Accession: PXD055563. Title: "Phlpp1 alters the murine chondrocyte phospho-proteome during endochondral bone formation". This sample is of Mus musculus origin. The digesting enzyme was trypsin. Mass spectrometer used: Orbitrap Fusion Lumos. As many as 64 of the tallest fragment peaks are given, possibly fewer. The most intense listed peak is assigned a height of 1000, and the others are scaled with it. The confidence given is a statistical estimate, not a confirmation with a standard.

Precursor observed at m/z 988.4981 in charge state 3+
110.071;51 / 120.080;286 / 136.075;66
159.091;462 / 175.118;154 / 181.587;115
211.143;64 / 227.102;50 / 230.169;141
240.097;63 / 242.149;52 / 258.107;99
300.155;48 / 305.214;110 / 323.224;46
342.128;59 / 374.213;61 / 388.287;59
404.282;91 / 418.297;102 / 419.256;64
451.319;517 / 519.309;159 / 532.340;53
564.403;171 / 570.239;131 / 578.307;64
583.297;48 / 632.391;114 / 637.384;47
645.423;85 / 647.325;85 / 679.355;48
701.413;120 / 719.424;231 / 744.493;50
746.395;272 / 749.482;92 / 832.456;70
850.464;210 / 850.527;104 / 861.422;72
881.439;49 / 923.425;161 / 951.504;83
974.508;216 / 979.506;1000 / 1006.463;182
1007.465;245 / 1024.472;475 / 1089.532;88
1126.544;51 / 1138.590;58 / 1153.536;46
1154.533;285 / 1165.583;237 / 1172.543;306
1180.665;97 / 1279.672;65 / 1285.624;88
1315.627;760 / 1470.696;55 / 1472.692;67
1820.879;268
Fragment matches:
imm. W	159.091
y1	175.118
internal LP	211.143
internal PE	227.102
internal QE-H2O	240.097
internal IQ	242.149
internal QE	258.107
whole tag	305.214
internal PED	342.128
y3	374.213
b1	404.282
b2	519.309
internal PEDLD	570.239
b3	632.391
y5	647.325
b4-H2O	701.413
b4	719.424
y6	746.395
b5-H2O	832.456
b5	850.464
y7	861.422
a6	951.504
y8	974.508
b6	979.506
y9	1089.532
b7	1165.583
y11	1315.627
Sequences that fit:
#1 (tmtpro)-VDLSMEWIQELPEDLDVC(cam)IAQR | near certain
PTMs: a TMTpro tag on the N-terminus and carbamidomethylation on C18; Calculated monoisotopic mass: 2962.4741 Da; Bonds covered: 15 of 21; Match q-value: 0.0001; Organism: Mus musculus; Residues the ladder does not order: I8-L11, P12-E13, C18-I19, A20-Q21